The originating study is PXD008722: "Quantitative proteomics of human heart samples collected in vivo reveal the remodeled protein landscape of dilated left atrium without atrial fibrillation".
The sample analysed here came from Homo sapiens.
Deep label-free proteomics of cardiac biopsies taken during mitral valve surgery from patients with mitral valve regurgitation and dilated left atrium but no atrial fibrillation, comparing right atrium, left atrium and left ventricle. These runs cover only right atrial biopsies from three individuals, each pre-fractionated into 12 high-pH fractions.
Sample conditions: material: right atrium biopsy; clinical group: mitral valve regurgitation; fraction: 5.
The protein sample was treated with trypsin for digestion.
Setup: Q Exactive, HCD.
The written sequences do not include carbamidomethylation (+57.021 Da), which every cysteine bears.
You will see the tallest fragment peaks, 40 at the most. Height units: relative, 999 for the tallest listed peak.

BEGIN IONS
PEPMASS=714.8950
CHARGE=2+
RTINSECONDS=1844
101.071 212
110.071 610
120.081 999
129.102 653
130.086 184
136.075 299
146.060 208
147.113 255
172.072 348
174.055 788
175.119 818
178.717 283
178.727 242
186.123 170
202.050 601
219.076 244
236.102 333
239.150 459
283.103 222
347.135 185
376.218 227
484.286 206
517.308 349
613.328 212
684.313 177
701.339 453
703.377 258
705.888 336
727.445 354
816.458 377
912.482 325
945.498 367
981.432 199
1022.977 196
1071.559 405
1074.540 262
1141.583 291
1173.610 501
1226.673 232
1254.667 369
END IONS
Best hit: VRVEELGEASALR
Confidence: 99%
PTMs: none; Calculated monoisotopic mass: 1427.7732 Da; Precursor error: +1.5 ppm; Explained intensity: 38%; Source protein: Obscurin (OBSCN, Q5VST9); Protein positions: 158-170; Species: Homo sapiens; Precursor neutral mass: 1427.775 Da
Fragment assignments: y1 at 175.119; y5 at 517.308; y7 at 703.377; y8 at 816.458; y9 at 945.498; y10 at 1074.540; y11 at 1173.610; b4 at 484.286; b5 at 613.328; b8 at 912.482; b11 at 1141.583; b12 at 1254.667; b2-NH3 at 239.150; a12 at 1226.673; p-H2O^2 at 705.888